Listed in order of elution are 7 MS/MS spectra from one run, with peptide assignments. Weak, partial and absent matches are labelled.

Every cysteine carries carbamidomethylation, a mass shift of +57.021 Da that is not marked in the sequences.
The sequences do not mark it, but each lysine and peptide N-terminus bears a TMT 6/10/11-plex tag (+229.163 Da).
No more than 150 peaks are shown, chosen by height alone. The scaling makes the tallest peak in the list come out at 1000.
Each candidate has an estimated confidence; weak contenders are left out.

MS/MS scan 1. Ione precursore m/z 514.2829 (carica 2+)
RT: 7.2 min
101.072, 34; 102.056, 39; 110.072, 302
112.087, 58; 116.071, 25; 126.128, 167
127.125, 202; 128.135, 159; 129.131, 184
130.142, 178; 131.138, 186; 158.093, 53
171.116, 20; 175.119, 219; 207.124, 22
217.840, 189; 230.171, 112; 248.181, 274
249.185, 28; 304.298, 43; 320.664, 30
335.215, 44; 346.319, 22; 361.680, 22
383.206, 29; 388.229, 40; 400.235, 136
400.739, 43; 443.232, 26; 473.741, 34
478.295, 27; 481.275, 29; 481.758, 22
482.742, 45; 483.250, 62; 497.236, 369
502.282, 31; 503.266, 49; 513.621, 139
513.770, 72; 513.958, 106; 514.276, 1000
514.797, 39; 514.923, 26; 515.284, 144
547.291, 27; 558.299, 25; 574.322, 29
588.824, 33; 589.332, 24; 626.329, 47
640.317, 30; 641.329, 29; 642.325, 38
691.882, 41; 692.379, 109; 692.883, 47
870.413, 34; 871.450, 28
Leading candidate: no peptide assigned

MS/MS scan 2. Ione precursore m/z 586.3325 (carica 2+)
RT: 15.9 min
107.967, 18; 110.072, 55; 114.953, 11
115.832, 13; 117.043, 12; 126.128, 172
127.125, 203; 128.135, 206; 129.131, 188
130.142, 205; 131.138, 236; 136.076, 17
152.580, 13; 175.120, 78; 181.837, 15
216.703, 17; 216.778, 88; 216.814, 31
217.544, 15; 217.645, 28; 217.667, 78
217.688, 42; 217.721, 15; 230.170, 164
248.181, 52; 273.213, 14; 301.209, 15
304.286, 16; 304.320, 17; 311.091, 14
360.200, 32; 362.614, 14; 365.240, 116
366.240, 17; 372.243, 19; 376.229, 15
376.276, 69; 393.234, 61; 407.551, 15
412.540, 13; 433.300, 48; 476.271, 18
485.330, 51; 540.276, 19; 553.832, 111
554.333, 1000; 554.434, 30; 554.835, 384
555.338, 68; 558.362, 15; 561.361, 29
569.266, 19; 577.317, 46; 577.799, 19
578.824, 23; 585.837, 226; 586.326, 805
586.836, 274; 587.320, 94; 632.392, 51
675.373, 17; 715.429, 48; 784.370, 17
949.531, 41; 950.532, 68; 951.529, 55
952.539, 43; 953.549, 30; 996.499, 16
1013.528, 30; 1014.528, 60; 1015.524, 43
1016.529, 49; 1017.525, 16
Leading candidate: no peptide assigned

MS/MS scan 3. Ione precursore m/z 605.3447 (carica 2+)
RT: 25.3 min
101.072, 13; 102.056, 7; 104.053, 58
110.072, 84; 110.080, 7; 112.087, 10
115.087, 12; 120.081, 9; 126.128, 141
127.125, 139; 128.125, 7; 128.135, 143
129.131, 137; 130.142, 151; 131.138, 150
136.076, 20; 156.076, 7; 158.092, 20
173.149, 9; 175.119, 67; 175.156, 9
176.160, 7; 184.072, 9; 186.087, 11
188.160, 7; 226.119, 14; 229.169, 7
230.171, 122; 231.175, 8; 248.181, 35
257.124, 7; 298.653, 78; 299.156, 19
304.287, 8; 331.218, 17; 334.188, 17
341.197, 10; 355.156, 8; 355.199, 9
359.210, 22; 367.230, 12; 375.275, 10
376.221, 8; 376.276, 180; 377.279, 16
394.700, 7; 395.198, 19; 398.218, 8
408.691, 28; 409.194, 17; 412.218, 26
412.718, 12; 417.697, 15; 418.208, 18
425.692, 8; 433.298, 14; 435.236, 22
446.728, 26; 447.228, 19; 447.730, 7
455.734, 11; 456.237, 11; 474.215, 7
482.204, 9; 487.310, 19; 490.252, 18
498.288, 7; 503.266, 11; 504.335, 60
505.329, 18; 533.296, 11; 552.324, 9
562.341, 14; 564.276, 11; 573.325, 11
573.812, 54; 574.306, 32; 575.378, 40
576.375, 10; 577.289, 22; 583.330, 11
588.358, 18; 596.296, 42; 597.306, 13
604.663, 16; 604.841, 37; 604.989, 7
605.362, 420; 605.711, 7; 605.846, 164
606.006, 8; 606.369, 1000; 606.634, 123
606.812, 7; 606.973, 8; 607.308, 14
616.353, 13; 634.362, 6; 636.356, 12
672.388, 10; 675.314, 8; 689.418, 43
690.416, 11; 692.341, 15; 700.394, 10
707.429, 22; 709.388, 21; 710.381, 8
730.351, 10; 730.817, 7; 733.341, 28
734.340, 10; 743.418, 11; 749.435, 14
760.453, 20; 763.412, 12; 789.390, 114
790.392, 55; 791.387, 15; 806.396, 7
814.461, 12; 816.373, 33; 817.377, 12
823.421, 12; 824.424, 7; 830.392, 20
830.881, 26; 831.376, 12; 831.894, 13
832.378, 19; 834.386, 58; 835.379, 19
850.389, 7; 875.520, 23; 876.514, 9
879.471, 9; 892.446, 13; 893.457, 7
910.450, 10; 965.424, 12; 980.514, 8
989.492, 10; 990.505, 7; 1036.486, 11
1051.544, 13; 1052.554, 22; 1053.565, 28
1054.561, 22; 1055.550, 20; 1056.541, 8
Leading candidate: TFTGIQSAR (0.50)
Annotation:
ion	m/z
reporter ion	130.142
reporter ion	131.138
reporter ion	128.135
reporter ion	126.128
reporter ion	127.125
reporter ion	129.131
whole tag	230.171
y1	175.119
y1-NH3	158.092
b1	331.218
b5	749.435
imm Q	101.072
b4	636.356
imm R-NH3	112.087
y8	879.471
imm F	120.081
whole tag isotope	231.175
reporter ion	128.125

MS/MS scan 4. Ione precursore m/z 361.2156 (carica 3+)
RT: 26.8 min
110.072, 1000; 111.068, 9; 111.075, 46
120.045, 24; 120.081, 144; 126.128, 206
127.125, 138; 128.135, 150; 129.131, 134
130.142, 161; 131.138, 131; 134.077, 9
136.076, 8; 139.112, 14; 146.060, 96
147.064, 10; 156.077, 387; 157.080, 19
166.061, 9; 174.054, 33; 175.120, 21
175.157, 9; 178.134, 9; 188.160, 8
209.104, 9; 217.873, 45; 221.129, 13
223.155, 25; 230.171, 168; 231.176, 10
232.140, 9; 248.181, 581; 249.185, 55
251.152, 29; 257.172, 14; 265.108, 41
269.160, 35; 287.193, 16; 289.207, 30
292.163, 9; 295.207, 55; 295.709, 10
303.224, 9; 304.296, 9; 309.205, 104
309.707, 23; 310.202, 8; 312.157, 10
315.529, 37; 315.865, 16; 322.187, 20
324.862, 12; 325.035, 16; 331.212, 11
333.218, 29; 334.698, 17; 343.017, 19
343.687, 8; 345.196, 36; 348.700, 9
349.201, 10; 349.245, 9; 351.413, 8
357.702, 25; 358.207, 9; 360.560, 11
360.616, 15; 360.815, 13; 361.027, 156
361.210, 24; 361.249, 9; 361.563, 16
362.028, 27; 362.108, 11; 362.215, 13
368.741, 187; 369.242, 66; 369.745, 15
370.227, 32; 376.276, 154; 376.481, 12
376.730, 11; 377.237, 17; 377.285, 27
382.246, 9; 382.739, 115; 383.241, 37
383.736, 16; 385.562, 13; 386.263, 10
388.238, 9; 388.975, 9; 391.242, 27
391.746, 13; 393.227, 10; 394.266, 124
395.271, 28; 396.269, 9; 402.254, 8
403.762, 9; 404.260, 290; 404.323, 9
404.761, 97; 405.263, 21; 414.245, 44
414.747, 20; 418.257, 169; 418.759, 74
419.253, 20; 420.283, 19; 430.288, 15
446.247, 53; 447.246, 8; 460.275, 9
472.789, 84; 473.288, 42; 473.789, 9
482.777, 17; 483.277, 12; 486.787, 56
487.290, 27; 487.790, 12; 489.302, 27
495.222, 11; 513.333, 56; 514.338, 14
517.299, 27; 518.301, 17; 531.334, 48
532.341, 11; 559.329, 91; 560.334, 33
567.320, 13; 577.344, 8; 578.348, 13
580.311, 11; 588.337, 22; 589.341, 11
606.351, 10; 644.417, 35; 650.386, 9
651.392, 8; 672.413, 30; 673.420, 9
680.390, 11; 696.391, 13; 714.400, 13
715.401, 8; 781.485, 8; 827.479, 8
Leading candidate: not identified

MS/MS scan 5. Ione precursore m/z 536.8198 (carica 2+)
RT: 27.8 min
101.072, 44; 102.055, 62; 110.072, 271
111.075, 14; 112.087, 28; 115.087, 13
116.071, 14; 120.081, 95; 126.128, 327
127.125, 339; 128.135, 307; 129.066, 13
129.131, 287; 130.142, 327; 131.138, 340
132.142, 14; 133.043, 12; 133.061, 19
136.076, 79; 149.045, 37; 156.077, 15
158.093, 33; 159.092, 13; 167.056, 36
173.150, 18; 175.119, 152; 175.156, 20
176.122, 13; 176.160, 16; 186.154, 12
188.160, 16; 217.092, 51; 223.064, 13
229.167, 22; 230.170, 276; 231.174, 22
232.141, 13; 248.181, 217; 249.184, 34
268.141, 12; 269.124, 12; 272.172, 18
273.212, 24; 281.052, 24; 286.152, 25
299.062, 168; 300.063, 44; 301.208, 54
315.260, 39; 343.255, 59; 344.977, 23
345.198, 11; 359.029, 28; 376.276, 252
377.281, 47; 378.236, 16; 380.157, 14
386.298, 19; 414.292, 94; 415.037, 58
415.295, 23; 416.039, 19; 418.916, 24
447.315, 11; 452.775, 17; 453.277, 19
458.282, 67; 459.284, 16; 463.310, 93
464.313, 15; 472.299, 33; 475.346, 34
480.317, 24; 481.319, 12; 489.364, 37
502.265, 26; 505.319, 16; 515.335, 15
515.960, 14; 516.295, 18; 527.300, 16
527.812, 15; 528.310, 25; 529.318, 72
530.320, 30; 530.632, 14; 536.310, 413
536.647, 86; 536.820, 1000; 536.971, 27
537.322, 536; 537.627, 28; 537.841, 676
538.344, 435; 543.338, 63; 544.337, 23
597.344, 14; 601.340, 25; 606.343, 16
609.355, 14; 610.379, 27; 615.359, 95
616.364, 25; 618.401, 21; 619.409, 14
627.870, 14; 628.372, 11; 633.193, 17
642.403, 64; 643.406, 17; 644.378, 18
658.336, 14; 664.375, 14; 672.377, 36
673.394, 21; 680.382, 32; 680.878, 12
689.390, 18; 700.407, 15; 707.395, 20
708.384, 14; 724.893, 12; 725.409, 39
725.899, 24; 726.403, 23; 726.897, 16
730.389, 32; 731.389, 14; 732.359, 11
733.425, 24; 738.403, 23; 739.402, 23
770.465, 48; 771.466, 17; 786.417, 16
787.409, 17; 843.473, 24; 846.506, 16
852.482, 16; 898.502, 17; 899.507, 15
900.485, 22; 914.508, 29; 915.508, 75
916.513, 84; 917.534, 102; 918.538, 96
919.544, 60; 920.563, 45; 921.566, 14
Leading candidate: LDALQQR (0.80)
Annotation:
ion	m/z
parent++	536.820
parent++ isotope	537.322
reporter ion	131.138
reporter ion	127.125
reporter ion	130.142
reporter ion	126.128
reporter ion	128.135
reporter ion	129.131
whole tag	230.170
y1	175.119
y5	615.359
b3	529.318
b2	458.282
b4	642.403
b1	343.255
b5	770.465
imm Q	101.072
a1	315.260
y1-NH3	158.093
y6	730.389
b3 isotope	530.320
imm R-NH3	112.087
y5 isotope	616.364
y2-NH3	286.152
parent-NH3++	528.310
whole tag isotope	231.174
b5 isotope	771.466
b4 isotope	643.406
y4-NH3	527.300
b2 isotope	459.284
parent-H2O++	527.812
y6 isotope	731.389
reporter ion isotope	132.142
y1 isotope	176.122

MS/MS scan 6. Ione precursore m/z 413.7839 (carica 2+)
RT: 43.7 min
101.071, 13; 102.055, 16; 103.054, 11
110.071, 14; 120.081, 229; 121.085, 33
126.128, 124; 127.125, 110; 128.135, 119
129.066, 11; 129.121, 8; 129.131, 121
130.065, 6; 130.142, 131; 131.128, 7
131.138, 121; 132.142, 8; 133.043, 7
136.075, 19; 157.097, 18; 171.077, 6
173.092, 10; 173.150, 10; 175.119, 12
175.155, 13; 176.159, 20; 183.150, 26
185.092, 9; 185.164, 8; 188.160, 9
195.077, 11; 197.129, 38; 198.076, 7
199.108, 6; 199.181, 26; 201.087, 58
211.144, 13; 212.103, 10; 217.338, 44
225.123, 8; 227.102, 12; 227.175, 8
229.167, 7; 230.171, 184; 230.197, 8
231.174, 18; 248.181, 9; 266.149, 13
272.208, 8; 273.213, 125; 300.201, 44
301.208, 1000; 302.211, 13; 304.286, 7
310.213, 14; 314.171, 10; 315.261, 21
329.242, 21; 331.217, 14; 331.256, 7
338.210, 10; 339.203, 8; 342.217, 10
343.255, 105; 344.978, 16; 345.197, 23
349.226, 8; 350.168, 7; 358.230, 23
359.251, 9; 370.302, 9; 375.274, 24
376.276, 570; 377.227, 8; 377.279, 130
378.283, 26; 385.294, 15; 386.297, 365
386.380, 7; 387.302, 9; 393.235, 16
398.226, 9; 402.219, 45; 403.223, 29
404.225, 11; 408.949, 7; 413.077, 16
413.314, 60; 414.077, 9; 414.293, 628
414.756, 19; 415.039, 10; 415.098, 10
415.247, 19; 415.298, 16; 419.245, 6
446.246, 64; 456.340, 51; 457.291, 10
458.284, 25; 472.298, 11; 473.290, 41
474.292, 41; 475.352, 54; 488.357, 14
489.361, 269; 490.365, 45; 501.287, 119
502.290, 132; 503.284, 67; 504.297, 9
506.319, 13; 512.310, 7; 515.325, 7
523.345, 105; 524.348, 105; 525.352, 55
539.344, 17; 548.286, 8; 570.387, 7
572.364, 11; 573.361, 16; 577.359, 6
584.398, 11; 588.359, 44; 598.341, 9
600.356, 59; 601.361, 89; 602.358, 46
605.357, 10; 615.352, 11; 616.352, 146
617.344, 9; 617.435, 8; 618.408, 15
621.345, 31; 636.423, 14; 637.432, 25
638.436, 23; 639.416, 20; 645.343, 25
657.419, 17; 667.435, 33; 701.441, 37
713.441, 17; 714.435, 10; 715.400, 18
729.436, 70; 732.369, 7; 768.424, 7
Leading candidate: no confident match

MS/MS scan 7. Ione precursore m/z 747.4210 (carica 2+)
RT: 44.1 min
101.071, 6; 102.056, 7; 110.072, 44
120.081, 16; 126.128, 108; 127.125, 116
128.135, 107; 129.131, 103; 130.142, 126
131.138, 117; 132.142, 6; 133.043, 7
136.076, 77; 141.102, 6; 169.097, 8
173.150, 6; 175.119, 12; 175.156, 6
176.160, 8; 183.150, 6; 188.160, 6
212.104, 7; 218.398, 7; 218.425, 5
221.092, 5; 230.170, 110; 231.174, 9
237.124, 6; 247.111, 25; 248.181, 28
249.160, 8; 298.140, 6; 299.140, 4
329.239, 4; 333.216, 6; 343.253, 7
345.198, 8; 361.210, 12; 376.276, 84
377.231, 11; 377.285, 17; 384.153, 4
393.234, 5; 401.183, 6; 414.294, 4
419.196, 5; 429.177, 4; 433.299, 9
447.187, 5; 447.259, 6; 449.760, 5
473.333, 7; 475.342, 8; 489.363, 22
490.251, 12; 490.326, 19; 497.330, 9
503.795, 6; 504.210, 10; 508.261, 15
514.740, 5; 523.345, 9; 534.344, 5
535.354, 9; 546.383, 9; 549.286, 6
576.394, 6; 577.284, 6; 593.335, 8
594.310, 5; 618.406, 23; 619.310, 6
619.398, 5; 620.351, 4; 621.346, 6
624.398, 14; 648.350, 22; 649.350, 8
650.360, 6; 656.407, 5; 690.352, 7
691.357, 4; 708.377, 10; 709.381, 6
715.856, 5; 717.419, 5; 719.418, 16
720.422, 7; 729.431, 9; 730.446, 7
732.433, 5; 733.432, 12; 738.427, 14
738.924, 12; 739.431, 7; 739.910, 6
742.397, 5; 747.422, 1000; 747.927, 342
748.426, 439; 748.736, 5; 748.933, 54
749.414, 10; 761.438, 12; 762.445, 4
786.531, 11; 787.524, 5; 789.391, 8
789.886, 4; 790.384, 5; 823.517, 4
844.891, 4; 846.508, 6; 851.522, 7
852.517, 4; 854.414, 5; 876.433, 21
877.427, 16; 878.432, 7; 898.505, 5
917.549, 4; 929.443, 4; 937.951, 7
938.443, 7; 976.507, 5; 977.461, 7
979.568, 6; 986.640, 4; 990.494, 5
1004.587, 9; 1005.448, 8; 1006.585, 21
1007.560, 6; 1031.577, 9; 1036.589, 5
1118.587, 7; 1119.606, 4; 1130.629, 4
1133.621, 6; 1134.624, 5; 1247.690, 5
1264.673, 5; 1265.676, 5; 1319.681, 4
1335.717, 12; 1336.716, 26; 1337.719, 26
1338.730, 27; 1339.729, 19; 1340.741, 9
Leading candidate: unassigned

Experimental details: organism=Rattus norvegicus. The study asks how gonadotropin-releasing hormone (GnRH) stimulation changes protein abundance and protein phosphorylation in the rat adenohypophysis, in relation to FSH synthesis and secretion. Male rats received a GnRH analog (gonadorelin) or served as negative controls, three pooled replicates per group. Samples were TMT-labelled, combined, fractionated by high-pH HPLC and analysed for the proteome and an IMAC-enriched phosphoproteome. Sample details: material: adenohypophysis; multiplexed conditions: negative control and GnRH (gonadorelin) treated. The enzyme used for digestion was trypsin. Instrument and fragmentation method: Q Exactive HF, HCD.